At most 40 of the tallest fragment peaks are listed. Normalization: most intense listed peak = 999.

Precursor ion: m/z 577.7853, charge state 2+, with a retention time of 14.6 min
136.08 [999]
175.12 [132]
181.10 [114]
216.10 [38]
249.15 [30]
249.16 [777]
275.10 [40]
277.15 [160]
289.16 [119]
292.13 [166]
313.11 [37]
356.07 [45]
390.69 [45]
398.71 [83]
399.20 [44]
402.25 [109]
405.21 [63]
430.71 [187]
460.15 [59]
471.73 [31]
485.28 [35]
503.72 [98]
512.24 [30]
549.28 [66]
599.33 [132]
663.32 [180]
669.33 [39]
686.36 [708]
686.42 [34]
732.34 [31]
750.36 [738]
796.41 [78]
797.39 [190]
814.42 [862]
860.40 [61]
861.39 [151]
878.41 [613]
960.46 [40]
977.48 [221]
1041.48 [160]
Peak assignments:
- Imm-Y, 136.08
- y1, 175.12
- int(QS), 216.10
- a2, 249.16
- b2, 277.15
- y2, 289.16
- int(YQ), 292.13
- y3, 402.25
- b3, 405.21
- y7-H2O++, 430.71
- y4-CH4SO, 485.28
- y8-H2O++, 512.24
- y4, 549.28
- y5-CH4SO, 599.33
- y5, 663.32
- y6-CH4SO, 686.36
- y6-H2O, 732.34
- y6, 750.36
- y7-CH4SO, 814.42
- y7-H2O, 860.40
- y7-NH3, 861.39
- y7, 878.41
- y8-CH4SO, 977.48
- y8, 1041.48
Best match: IYQSNM[Oxidation]LNR (confidence 99%)
Modified residues: oxidation on M6; Molecular formula: C48H79N15O16S; Calculated monoisotopic mass: 1153.5550 Da; Cleavages seen: 8 of 8; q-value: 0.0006; Source protein: Glutamate receptor ionotropic, NMDA 2B (Grin2b, Q01097); Measured neutral mass: 1153.556 Da; Residues whose order the peaks leave open: none

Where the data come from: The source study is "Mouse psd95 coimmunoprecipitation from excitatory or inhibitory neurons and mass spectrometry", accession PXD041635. Sample origin: Mus musculus. GFP nanobody immunoisolation; DTT reduction, IAA alkylation, TCA/acetone precipitation, trypsin/LysC digestion, HLB desalting; 20% of peptides analysed by nano-LC-MS/MS on a Q Exactive Plus with an 85 min gradient. Experimental condition: genotype: PSD95-GFP knock-in, Cre in CaMKII excitatory neurons; neuron type: excitatory; extract: GFP nanobody pull-down of PSD95 complexes. The digestion used trypsin. Fragmentation method: HCD.